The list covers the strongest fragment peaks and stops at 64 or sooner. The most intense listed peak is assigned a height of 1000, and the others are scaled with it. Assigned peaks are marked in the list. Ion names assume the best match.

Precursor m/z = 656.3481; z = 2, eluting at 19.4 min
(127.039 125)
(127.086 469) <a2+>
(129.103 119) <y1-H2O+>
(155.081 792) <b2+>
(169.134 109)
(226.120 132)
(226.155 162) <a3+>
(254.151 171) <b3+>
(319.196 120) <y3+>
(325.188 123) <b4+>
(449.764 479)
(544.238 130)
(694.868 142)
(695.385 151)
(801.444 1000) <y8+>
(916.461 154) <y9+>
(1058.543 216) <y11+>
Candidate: GPVAADPQTGVTAK (0.90)
PTMs: none | Calculated mass: 1310.6830 Da | Share of listed intensity explained: 72% | Bond coverage: 6 of 13 | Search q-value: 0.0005 | Neutral mass: 1310.682 Da | Cleavage: one end was not made by the enzyme

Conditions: Conditions of this sample: material: resting conidia. Proteins were digested with trypsin. The mass spectrometer used for acquisition was Q Exactive.